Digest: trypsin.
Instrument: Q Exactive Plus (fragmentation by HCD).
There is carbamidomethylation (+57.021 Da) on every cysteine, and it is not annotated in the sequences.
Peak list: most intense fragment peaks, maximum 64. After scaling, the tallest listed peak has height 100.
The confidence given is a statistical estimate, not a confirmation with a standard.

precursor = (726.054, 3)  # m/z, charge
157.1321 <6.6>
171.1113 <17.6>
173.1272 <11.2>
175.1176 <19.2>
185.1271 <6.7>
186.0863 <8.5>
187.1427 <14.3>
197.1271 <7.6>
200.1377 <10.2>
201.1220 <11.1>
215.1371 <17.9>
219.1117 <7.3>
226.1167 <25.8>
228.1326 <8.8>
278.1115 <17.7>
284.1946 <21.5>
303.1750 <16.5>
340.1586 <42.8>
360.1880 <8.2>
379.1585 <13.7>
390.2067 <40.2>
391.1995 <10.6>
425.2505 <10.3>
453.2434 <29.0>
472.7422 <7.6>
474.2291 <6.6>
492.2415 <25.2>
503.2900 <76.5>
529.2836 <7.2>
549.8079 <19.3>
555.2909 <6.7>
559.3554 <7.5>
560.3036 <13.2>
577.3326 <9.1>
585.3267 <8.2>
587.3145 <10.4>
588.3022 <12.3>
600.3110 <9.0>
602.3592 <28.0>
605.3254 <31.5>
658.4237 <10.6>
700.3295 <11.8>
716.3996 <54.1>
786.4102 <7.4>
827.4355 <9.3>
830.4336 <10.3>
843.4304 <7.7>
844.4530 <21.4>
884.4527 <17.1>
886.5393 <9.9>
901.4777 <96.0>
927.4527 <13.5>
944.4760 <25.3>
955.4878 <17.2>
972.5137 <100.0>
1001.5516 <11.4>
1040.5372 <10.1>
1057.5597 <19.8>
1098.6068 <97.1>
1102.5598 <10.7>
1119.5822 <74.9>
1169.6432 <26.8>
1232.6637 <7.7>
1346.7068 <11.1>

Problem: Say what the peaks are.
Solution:
* 175.1176 = y1 +R
* 303.1750 = y3 +GA
* 390.2067 = y4 +S
* 503.2900 = y5 +L
* 602.3592 = y6 +V
* 716.3996 = y7 +N
* 844.4530 = y8 +Q
* 901.4777 = y9 +G
* 972.5137 = y10 +A
* 1119.5822 = y11 +F
* 1232.6637 = y12 +L
* 1346.7068 = y13 +N
* 786.4102 = y15++ +PQ
* 215.1371 = b2 +LT
* 492.2415 = b4 +YN
* 605.3254 = b5 +L
* 830.4336 = b7 +PQ
* 944.4760 = b8 +N
* 1057.5597 = b9 +L
* 585.3267 = y6-NH3
* 827.4355 = y8-NH3
* 884.4527 = y9-NH3
* 955.4878 = y10-NH3
* 1102.5598 = y11-NH3
* 197.1271 = b2-H2O
* 360.1880 = b3-H2O
* 474.2291 = b4-H2O
* 587.3145 = b5-H2O
* 588.3022 = b5-NH3
* 927.4527 = b8-NH3
* 1040.5372 = b9-NH3
* 187.1427 = a2
* 577.3326 = a5
* 173.1272 = int. LS-CO
* 186.0863 = int. GQ
* 200.1377 = int. NL-CO
* 201.1220 = int. LS
* 219.1117 = int. FA
* 226.1167 = int. PQ
* 228.1326 = int. NL
* 278.1115 = int. YN
* 340.1586 = int. PQN
* 379.1585 = int. TYN
* 453.2434 = int. NLPQ
* 600.3110 = int. PQNLF

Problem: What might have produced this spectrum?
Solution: LTYNLPQNLFAGQNVLSGAR
How sure: 0.99

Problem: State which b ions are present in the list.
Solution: b2, b4, b5, b7, b8 and b9.

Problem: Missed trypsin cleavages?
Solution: Count: 0.